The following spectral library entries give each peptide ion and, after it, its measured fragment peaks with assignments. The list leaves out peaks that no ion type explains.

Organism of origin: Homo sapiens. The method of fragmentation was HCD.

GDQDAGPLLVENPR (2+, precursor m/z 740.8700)
173.055   9% (b2)
175.118   7% (y1)
187.070   3% (int DA)
244.092   20% (int DQ)
255.145   4% (y2-NH3)
272.171   21% (y2)
283.103   3% (b3-H2O)
301.113   12% (b3)
359.118   7% (int DQD)
369.186   4% (y3-NH3)
386.213   17% (y3)
398.129   6% (b4-H2O)
399.114   4% (b4-NH3)
416.140   11% (b4)
459.182   2% (a5)
469.167   4% (b5-H2O)
469.275   5% (y8²⁺)
470.153   5% (b5-NH3)
487.176   9% (b5)
515.256   25% (y4)
526.187   5% (b6-H2O)
544.192   6% (b6)
614.324   52% (y5)
645.839   6% (y12-H2O²⁺)
727.406   32% (y6)
840.492   6% (y7)
937.543   82% (y8)
994.565   100% (y9)
1065.601   33% (y10)
1180.628   18% (y11)
Match probability: 99%

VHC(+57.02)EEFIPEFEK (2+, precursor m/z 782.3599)
110.072   26% (imm H)
120.081   21% (imm F)
129.102   22% (y1-H2O)
130.087   10% (y1-NH3)
147.113   25% (y1)
209.140   13% (a2)
227.103   14% (int PE)
237.134   71% (b2)
258.145   15% (y2-H2O)
276.155   9% (y2)
374.169   11% (int PEF)
397.165   19% (b3)
419.122   11% (int C(+57.02)EE)
423.224   21% (y3)
503.214   11% (int PEFE)
566.187   9% (int C(+57.02)EEF)
631.306   4% (y5-H2O)
649.319   100% (y5)
655.254   10% (b5)
732.825   43% (y11²⁺)
762.402   13% (y6)
773.356   23% (parent-H2O²⁺)
802.321   19% (b6)
909.471   11% (y7)
915.395   23% (b7)
1038.512   14% (y8)
1167.560   12% (y9)
1327.581   41% (y10)
Match probability: 99%

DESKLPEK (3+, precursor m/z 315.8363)
129.103   86% (y1-H2O)
130.087   16% (y1-NH3)
147.114   26% (y1)
187.109   22% (y3²⁺)
198.125   7% (int SK-H2O)
199.109   17% (int PE-CO)
211.145   3% (int LP)
216.135   29% (int SK)
217.083   48% (a2)
227.104   27% (int PE)
245.078   14% (b2)
258.146   26% (y2-H2O)
276.157   19% (y2)
299.184   4% (y5-NH3²⁺)
307.699   5% (y5²⁺)
311.209   9% (int SKL-H2O)
329.220   10% (int SKL)
340.188   4% (int LPE)
351.215   26% (y6²⁺)
355.200   5% (y3-H2O)
373.210   100% (y3)
406.731   9% (y7-H2O²⁺)
442.191   2% (b4-H2O)
468.288   5% (y4-H2O)
486.295   40% (y4)
Match probability: 99%

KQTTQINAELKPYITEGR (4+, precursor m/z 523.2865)
136.076   4% (imm Y)
158.092   7% (y1-NH3)
175.119   6% (y1)
186.087   12% (int NA)
201.087   6% (int AE)
228.134   5% (int IN)
230.113   7% (int QT)
232.140   14% (y2)
240.133   3% (b2-NH3)
242.186   11% (int LK)
257.160   4% (b2)
261.123   6% (int PY)
285.156   6% (b5-H2O²⁺)
315.129   15% (int NAE)
358.210   4% (b3)
361.183   8% (y3)
418.218   6% (y7²⁺)
428.214   5% (int INAE)
441.247   5% (b4-H2O)
462.230   29% (y4)
482.267   14% (y8²⁺)
538.810   5% (y9²⁺)
569.303   7% (b5-H2O)
570.290   9% (b5-NH3)
575.314   8% (y5)
587.314   39% (b5)
594.326   8% (y10-H2O²⁺)
638.847   18% (y11²⁺)
687.358   7% (y12-NH3²⁺)
695.868   25% (y12²⁺)
700.399   10% (b6)
738.379   5% (y6)
835.429   100% (y7)
963.524   20% (y8)
1076.611   5% (y9)
Match probability: 99%

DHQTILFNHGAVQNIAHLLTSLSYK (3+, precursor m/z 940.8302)
200.140   20% (int VQ-CO)
228.134   7% (int VQ)
253.093   100% (b2)
310.176   15% (y2)
381.151   28% (b3)
397.209   16% (y3)
451.219   7% (int SLSY)
464.189   13% (b4-H2O)
482.197   29% (b4)
577.274   18% (b5-H2O)
595.285   17% (b5)
680.371   6% (y6-H2O)
698.372   19% (y6)
708.371   18% (b6)
731.370   7% (b13²⁺)
811.453   20% (y7)
855.440   6% (b7)
924.539   20% (y8)
934.838   12% (parent-H2O³⁺)
935.170   27% (parent-NH3³⁺)
969.477   8% (b8)
983.525   19% (y18²⁺)
1057.064   21% (y19²⁺)
1061.596   23% (y9)
1113.604   22% (y20²⁺)
1114.105   46% (y20²⁺ iso1)
1132.646   25% (y10)
1170.143   8% (y21²⁺)
1220.677   32% (y22²⁺)
1234.580   30% (b11)
1276.182   22% (y23-NH3²⁺)
1284.695   18% (y23²⁺)
1359.765   8% (y12)
1487.810   7% (y13)
Match probability: 99%